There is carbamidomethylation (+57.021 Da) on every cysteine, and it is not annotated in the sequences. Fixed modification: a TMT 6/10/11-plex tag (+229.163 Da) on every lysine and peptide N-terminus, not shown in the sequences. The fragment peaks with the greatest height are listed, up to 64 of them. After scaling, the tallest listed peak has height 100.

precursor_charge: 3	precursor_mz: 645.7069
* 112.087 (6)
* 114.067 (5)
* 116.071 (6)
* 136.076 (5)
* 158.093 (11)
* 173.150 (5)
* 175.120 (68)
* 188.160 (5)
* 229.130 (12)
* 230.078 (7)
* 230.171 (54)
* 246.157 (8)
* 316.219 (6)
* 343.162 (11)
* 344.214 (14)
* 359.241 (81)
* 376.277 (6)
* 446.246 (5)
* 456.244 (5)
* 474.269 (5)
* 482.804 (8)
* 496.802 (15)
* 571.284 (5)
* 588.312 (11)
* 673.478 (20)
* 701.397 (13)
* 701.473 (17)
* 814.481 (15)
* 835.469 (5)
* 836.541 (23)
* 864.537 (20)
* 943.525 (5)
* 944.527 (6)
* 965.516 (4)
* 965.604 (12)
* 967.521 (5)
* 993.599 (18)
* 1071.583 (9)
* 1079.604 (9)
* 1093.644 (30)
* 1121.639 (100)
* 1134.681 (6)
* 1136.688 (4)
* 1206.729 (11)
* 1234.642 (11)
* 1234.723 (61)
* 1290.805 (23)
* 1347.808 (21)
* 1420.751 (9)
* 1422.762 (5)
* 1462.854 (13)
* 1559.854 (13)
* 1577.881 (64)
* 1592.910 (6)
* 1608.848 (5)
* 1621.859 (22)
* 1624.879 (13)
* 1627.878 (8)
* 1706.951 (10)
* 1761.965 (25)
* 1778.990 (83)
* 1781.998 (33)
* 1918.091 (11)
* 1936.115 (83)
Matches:
1. NKYQELINDIAR | confident, 99%
PTMs: only the fixed ones
Elemental formula: C80[13C]8H145N21[15N]2O25
Calculated monoisotopic mass: 1934.0991 Da
Mass error: -0.1 ppm
Matched intensity: 57%
Bonds covered: 11 of 11
Protein's organism: Homo sapiens
Measured neutral mass: 1934.099 Da
Stretches of unproven order: none
Fragment annotation:
  175.120 y1
  246.157 y2
  359.241 y3
  474.269 y4
  588.312 y5
  701.397 y6
  814.481 y7
  943.525 y8
  1071.583 y9
  1234.642 y10
  344.214 b1
  701.473 b2
  864.537 b3
  496.802 b4^2
  1121.639 b5
  1234.723 b6
  1347.808 b7
  158.093 y1-NH3
  229.130 y2-NH3
  571.284 y5-NH3
  1559.854 b9-NH3
  316.219 a1
  673.478 a2
  836.541 a3
  1093.644 a5
  1206.729 a6
  230.078 int. ND
  343.162 int. IND
  456.244 int. LIND
  112.087 Imm-R-NH3
  136.076 Imm-Y
  230.171 tag ion

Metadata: The sample analysed here came from Homo sapiens. The sample: strain: iPSC line with NKX2-1 GFP and SFTPC tdTomato reporters; material: iPSC-derived alveolar epithelial type 2 cells; genotype: doxycycline-inducible KRAS G12D in AAVS1; extract: whole proteome; tmt mix: doxycycline vs vehicle. Digestion of the proteins employed trypsin. Mass spectrometer: Q Exactive HF-X. These are deconvoluted peaks, so an ion of higher charge, the precursor included, can appear at its 1+ m/z.